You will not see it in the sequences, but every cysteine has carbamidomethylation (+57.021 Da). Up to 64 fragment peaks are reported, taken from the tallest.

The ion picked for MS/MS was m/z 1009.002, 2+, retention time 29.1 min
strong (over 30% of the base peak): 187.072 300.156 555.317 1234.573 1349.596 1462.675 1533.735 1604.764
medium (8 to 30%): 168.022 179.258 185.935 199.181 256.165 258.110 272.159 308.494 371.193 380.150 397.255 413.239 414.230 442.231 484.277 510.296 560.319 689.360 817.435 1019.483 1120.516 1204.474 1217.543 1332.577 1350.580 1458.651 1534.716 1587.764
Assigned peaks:
  187.072 b2
  256.165 internal-IAA
  258.110 internal-QE
  272.159 a3
  300.156 b3
  371.193 internal-AALD
  397.255 y3
  413.239 b4
  484.277 b5
  555.317 b6
  560.319 y4
  689.360 y5
  817.435 y6
  1019.483 y8
  1120.516 y9
  1217.543 y10-NH3
  1234.573 y10
  1332.577 y11-NH3
  1349.596 y11
  1462.675 y12
  1533.735 y13
  1604.764 y14
Leading candidate: GEIIAALDNTSDQEYHIK
Probability correct: 0.99
Alternatives: none close
Monoisotopic mass: 2015.9800 Da | Share of listed intensity explained: 77% | Order not fixed by the main ion series: G1-E2, S11-D12, H16-K18

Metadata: Recorded for this sample: organism: Plasmodium falciparum; strain: NF54; extract: streptavidin pull-down of biotinylated proteins; method: nanoLC-MS/MS Orbitrap Exploris 480 DDA positive mode. The protease here was trypsin. Peptides were fragmented with HCD.